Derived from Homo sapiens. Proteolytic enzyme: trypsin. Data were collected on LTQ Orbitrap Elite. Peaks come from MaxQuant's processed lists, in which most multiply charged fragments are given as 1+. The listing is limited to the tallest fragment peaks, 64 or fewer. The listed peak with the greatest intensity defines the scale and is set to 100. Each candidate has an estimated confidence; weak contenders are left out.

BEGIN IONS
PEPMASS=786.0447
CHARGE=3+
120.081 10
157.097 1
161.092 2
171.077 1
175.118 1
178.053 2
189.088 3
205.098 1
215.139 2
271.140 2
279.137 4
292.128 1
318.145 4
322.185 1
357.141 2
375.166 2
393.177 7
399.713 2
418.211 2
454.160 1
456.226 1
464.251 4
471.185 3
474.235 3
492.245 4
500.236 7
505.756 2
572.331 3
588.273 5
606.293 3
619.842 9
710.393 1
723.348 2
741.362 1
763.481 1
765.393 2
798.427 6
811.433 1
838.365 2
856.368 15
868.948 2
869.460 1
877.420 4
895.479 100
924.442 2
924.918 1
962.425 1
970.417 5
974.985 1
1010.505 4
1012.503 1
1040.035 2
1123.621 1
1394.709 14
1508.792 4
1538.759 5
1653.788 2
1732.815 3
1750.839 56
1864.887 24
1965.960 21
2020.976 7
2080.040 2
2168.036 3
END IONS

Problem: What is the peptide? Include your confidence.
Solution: TSFGVNPDGSPSSLDPPEHLFR (confidence 99%)

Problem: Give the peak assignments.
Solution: {"Imm-F": 120.081, "GV internal": 157.097, "a2": 161.092, "b2-H2O": 171.077, "y1": 175.118, "b2": 189.088, "FG internal": 205.098, "GVN internal": 271.140, "SFG internal": 292.128, "b3-H2O": 318.145, "y2": 322.185, "PDGS internal": 357.141, "b4-H2O": 375.166, "b4": 393.177, "y6++": 399.713, "FGVN internal": 418.211, "a5": 464.251, "b5-H2O": 474.235, "b5": 492.245, "PSSLD internal": 500.236, "y8++": 505.756, "y4": 572.331, "b6-H2O": 588.273, "b6": 606.293, "y20+++": 723.348, "y13++": 741.362, "y6": 798.427, "y7": 895.479, "y17-NH3++": 924.442, "b10": 962.425, "y8": 1010.505, "y12": 1394.709, "y14": 1538.759, "y15": 1653.788, "y16-H2O": 1732.815, "y16": 1750.839, "y17": 1864.887, "y19": 2020.976, "y20": 2168.036}